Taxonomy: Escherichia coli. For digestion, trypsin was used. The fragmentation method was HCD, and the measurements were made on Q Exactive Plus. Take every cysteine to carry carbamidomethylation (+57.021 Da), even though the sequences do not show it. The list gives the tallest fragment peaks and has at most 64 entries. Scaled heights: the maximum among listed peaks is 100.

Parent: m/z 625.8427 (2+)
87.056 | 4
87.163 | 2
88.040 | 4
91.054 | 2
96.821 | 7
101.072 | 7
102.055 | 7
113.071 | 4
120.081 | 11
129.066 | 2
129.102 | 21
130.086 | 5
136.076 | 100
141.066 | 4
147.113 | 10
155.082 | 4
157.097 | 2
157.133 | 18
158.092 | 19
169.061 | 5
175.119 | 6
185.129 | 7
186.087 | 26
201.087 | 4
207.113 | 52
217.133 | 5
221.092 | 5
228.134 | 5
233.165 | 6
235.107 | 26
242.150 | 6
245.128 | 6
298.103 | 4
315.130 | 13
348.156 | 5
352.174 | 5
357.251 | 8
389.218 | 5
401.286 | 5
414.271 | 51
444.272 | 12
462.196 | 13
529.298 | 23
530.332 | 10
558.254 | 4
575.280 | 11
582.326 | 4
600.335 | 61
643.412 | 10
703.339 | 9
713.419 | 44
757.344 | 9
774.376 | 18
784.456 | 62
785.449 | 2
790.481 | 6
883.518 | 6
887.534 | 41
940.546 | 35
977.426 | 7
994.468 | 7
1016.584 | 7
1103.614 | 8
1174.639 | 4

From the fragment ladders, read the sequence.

Precursor (2+) at m/z 625.8427: neutral mass 1249.671 Da.

y series, C-terminal residue first, counted from water plus a proton (19.018):
y1 175.119: +156.101 = R
y3 401.286: +226.167 = a mass that would fit L/I + L/I
y4 530.332: +129.046 = E
y5 643.412: +113.080 = L/I
y6 790.481: +147.069 = F
y7 887.534: +97.053 = P
y8 1016.584: +129.050 = E
Interval from the last y ion to the full peptide (MH+): 234.09 = tentatively A + Y, or F + S, or H + P, order unknown

Partial sequence: [gap 234.09]EPFLE[gap 226.167]R. Mass does not tell L from I, so L stands for either.

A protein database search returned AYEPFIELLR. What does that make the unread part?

Gap 234.09 -> AY (234.100)
Gap 226.167 -> LL (226.168)
Whole peptide: calculated 1249.671 Da, measured 1249.671.

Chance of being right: 99%
Assigned peaks: 175.119 y1; 401.286 y3; 530.332 y4; 643.412 y5; 790.481 y6; 887.534 y7; 444.272 y7++; 1016.584 y8; 235.107 b2; 158.092 y1-NH3; 703.339 b6-H2O; 207.113 a2; 102.055 imm(E); 120.081 imm(F); 136.076 imm(Y)
Probably mixed in: NAEFLQAYGVAIADGPLK (3+, m/z 626.33): 147.113 y1; 186.087 b2; 315.130 b3; 357.251 y3; 414.271 y4; 462.196 b4; 529.298 y5; 575.280 b5; 600.335 y6; 713.419 y7; 774.376 b7; 784.456 y8; 883.518 y9; 940.546 y10; 994.468 b9; 1103.614 y11; 1174.639 y12